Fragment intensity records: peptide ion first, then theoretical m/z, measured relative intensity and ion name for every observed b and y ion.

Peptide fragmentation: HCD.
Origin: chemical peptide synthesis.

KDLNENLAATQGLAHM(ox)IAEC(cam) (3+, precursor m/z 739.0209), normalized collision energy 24
179.048 100.0 <y1>
308.091 32.0 <y2>
357.213 1.0 <b3>
379.128 26.0 <y3>
414.217 3.0 <b7++>
449.735 6.0 <b8++>
471.256 1.0 <b4>
485.254 5.0 <b9++>
492.212 1.0 <y4>
509.228 2.0 <y9++>
535.777 5.0 <b10++>
573.258 2.0 <y10++>
599.807 2.0 <b11++>
600.299 3.0 <b5>
623.781 2.0 <y11++>
628.318 6.0 <b12++>
639.248 2.0 <y5>
684.859 2.0 <b13++>
714.342 4.0 <b6>
720.378 2.0 <b14++>
776.307 3.0 <y6>
788.908 5.0 <b15++>
827.426 7.0 <b7>
847.344 4.0 <y7>
862.425 21.0 <b16++>
898.463 8.0 <b8>
918.967 68.0 <b17++>
954.486 90.0 <b18++>
960.428 2.0 <y8>
969.500 12.0 <b9>
1017.449 13.0 <y9>
1019.007 91.0 <b19++>
1070.548 3.0 <b10>
1145.508 2.0 <y10>
1198.606 2.0 <b11>
1246.555 2.0 <y11>
1255.628 2.0 <b12>
1317.593 1.0 <y12>
1368.712 1.0 <b13>

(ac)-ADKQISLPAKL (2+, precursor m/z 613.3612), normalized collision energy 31
132.102 2.0 <y1>
229.082 2.0 <b2>
260.197 53.0 <y2>
331.234 10.0 <y3>
343.179 2.0 <b6++>
357.177 14.0 <b3>
428.287 100.0 <y4>
448.248 2.0 <b8++>
485.235 21.0 <b4>
499.324 13.0 <y9++>
541.371 12.0 <y5>
547.814 2.0 <b10++>
598.320 23.0 <b5>
628.403 25.0 <y6>
685.352 14.0 <b6>
741.487 18.0 <y7>
798.436 19.0 <b7>
869.545 14.0 <y8>
895.488 2.0 <b8>
966.525 10.0 <b9>
997.640 1.0 <y9>
1112.667 1.0 <y10>

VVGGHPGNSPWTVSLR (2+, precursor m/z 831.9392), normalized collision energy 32
175.119 5.0 <y1>
199.144 2.0 <b2>
288.203 1.0 <y2>
313.187 2.0 <b4>
375.235 7.0 <y3>
450.246 42.0 <b5>
474.303 2.0 <y4>
547.299 2.0 <b6>
575.351 1.0 <y5>
604.320 2.0 <b7>
607.320 9.0 <y11++>
675.849 4.0 <y12++>
704.360 2.0 <y13++>
718.363 3.0 <b8>
732.871 11.0 <y14++>
761.430 1.0 <y6>
782.405 7.0 <y15++>
805.395 3.0 <b9>
858.483 9.0 <y7>
945.515 7.0 <y8>
1059.558 5.0 <y9>
1088.527 1.0 <b11>
1116.580 10.0 <y10>
1213.632 100.0 <y11>
1350.691 2.0 <y12>
1464.734 3.0 <y14>

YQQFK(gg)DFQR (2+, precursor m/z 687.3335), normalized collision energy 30
175.119 22.0 <y1>
292.129 71.0 <b2>
303.178 12.0 <y2>
420.188 26.0 <b3>
450.246 38.0 <y3>
477.743 5.0 <y6++>
541.773 4.0 <y7++>
565.273 44.0 <y4>
567.256 4.0 <b4>
605.802 4.0 <y8++>
807.411 49.0 <y5>
809.394 4.0 <b5>
924.421 2.0 <b6>
954.479 82.0 <y6>
1082.538 100.0 <y7>
1210.596 3.0 <y8>